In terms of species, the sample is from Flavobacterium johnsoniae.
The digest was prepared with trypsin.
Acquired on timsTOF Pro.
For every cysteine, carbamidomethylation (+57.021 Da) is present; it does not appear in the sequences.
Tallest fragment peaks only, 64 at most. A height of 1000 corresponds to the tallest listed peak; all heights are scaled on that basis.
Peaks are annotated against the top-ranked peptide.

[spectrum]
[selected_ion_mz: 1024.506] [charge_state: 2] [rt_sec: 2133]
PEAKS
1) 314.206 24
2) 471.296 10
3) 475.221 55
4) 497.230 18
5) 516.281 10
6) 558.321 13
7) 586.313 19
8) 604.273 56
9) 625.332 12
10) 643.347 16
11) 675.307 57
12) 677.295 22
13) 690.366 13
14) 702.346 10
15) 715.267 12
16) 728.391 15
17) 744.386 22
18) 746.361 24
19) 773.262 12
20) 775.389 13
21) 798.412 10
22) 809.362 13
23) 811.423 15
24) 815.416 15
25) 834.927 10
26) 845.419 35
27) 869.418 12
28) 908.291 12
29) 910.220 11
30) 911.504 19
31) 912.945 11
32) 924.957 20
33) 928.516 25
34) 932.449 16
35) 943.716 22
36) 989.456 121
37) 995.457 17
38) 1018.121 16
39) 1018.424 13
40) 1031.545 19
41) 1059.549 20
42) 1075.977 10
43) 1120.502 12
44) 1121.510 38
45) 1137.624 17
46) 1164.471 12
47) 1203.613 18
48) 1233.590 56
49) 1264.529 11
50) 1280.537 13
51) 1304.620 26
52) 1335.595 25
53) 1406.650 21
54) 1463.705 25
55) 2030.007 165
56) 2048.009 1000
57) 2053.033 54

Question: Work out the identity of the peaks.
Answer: 314.21 b3, 475.22 y4, 558.32 a6, 586.31 b6, 604.27 y5, 625.33 b7-H2O, 643.35 b7, 675.31 y6, 744.39 b8, 798.41 b9-NH3, 815.42 b9, 845.42 y8, 928.52 b10, 932.45 y9, 989.46 y10, 1059.55 b11, 1120.50 y11, 1203.61 b13, 1233.59 y12, 1304.62 y13, 2048.01 p

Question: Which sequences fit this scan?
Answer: TVLANSGTAIMGSAVAEGENR
Confidence: high

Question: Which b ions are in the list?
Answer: b3, b6, b7, b8, b9, b10, b11 and b13.

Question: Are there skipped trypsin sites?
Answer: No.